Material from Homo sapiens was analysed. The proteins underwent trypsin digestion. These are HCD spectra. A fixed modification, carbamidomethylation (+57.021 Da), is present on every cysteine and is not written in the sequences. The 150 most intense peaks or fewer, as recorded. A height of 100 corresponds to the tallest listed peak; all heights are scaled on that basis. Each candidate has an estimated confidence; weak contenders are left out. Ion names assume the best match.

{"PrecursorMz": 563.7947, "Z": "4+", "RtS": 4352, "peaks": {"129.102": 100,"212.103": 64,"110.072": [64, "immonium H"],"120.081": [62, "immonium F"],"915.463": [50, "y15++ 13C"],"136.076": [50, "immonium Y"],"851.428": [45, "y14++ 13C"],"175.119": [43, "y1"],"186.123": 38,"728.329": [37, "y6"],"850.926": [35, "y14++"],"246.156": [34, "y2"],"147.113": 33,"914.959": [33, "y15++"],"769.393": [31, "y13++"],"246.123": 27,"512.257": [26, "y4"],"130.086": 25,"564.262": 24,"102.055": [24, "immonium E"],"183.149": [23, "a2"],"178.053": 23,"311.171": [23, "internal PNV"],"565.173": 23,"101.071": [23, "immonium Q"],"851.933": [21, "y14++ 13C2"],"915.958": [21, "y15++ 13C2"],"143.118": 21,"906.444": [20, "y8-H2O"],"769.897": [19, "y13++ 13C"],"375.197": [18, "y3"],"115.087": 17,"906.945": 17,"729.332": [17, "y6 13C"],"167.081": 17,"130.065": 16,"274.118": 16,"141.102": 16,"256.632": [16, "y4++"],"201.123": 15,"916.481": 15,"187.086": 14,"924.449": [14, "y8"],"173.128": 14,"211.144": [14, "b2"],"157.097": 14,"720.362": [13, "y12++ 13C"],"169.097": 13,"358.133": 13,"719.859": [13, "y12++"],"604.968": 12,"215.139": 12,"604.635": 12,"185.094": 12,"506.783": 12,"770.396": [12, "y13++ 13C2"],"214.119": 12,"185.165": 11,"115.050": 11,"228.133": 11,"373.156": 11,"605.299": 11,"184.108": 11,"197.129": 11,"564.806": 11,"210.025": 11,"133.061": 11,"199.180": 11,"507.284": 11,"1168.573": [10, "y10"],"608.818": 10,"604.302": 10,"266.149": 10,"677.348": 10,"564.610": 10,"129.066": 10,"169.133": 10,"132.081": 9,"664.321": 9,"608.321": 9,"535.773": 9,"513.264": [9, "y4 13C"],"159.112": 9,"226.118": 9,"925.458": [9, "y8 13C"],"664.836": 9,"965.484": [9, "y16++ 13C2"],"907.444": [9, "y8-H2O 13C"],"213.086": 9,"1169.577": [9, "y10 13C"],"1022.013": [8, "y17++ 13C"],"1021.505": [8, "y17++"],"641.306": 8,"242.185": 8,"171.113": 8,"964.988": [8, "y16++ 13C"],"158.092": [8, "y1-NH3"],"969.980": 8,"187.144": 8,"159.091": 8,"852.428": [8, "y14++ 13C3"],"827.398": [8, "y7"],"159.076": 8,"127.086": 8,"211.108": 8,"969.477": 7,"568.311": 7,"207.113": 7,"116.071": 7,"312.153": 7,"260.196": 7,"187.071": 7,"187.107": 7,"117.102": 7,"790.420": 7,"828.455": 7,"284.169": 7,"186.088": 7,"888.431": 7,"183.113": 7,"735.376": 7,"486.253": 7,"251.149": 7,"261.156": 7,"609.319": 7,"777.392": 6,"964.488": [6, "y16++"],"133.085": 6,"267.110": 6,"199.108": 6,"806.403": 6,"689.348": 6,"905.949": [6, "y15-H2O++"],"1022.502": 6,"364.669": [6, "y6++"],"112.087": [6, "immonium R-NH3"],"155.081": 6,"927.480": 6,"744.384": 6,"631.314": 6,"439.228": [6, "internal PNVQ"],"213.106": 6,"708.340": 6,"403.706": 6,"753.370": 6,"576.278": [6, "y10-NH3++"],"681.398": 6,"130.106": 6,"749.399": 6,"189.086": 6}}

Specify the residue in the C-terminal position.
R, that is, arginine.

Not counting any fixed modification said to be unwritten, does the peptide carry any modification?
No, none to report.

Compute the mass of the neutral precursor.
2251.150 Da, from (m/z − 1.00728) × 4.

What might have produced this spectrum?
IPNVQYVNRPFPVSEHEAR
Probability correct: 0.99

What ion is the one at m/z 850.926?
m/z 850.926 corresponds to y14++, i.e. the last 14 residues (YVNRPFPVSEHEAR), charge 2+.